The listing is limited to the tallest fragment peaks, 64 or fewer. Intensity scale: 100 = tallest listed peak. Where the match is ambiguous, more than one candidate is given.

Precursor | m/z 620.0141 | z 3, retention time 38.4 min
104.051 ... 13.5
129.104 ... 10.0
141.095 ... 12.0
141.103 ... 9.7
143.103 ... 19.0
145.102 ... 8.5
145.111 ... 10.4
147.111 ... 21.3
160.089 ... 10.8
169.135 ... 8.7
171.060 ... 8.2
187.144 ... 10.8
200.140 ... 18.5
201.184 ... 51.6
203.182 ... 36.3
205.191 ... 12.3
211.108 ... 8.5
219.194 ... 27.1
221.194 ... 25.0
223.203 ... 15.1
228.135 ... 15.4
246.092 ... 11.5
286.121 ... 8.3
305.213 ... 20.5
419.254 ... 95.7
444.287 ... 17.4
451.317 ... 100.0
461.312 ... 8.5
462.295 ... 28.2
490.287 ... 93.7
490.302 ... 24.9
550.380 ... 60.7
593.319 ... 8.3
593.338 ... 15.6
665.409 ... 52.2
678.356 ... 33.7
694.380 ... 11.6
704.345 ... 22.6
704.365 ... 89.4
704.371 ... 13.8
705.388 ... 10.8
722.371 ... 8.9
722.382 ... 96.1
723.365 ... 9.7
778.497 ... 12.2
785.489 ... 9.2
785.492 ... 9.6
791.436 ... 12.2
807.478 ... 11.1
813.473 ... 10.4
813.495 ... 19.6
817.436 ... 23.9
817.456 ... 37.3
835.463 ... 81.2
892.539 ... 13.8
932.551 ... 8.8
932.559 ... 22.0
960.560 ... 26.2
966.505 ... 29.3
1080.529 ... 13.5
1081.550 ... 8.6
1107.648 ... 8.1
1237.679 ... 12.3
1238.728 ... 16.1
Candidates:
- (itraq8)-NAMTLMNLDVK(itraq8), probability 99%
Modified residues: an iTRAQ 8-plex tag on the N-terminus and an iTRAQ 8-plex tag on K11 | Calculated mass: 1857.0313 Da | Explained intensity: 52% | From protein: Protein mono-ADP-ribosyltransferase PARP3 (Parp3, Q3ULW8) | Protein positions: 203-213 | Species: Mus musculus | Order taken from the database: M3-T4
Peaks accounted for: 104.051 = immonium M, 200.140 = NL-28 internal, 228.135 = NL internal, 246.092 = MN internal, 305.213 = tag ion, 419.254 = b1, 451.317 = y1, 462.295 = a2, 490.287 = b2, 550.380 = y2, 593.338 = a3, 665.409 = y3, 694.380 = a4, 704.371 = b4-18, 722.382 = b4, 778.497 = y4, 817.456 = b5-18, 835.463 = b5, 892.539 = y5, 966.505 = b6

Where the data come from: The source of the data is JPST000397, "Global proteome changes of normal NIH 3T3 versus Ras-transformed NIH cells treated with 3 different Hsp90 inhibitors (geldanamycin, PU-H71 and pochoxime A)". organism=Mus musculus. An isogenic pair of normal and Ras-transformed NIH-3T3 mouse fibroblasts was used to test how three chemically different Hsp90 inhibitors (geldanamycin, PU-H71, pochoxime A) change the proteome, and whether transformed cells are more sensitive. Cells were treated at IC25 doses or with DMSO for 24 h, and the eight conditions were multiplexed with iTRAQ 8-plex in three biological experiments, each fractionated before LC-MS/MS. Sample conditions: material: cultured fibroblast cells; time: 24 h treatment; medium: DMEM with 10% fetal bovine serum; mixed in run: normal NIH-3T3 and Ras-transformed NIH-3T3 cells treated with vehicle (DMSO), geldanamycin, PU-H71 or pochoxime A. Digested with trypsin. Which instrument? TripleTOF 5600.